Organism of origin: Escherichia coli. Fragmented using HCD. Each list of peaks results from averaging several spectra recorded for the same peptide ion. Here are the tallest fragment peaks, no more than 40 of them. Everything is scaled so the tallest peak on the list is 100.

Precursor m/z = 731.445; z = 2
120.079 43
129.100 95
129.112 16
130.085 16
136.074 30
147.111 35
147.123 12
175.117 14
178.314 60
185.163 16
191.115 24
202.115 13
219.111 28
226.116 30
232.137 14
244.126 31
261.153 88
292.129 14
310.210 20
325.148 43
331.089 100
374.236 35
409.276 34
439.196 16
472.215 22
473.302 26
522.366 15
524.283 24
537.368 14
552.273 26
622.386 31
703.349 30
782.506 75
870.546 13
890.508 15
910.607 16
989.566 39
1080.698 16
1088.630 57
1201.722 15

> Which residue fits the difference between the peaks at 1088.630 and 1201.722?
With a residue mass of 113.084, leucine or isoleucine (L/I) matches the gap of 113.092.

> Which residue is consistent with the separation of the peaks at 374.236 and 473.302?
The distance between the peaks is 99.066, which fits the residue mass of valine (V), 99.068.

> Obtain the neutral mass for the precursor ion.
1460.875 Da = 2 × (m/z − 1.00728).

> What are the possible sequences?
#1 FAYGLKPIVVINK | 99%

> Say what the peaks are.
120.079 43 immonium F
129.100 95 y1-H2O
129.112 16 ?
130.085 16 y1-NH3
136.074 30 immonium Y
147.111 35 y1
147.123 12 ?
175.117 14 ?
178.314 60 ?
185.163 16 ?
191.115 24 a2
202.115 13 ?
219.111 28 b2
226.116 30 ?
232.137 14 ?
244.126 31 y2-NH3
261.153 88 y2
292.129 14 internal AYG
310.210 20 internal PIV
325.148 43 ?
331.089 100 ?
374.236 35 y3
409.276 34 internal PIVV
439.196 16 b4
472.215 22 ?
473.302 26 y4
522.366 15 internal PIVVI
524.283 24 a5
537.368 14 ?
552.273 26 b5
622.386 31 y11++
703.349 30 ?
782.506 75 y7
870.546 13 ?
890.508 15 b8
910.607 16 y8
989.566 39 b9
1080.698 16 y10
1088.630 57 b10
1201.722 15 b11

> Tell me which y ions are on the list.
y1, y2, y3, y4, y7, y8, y10 and y11.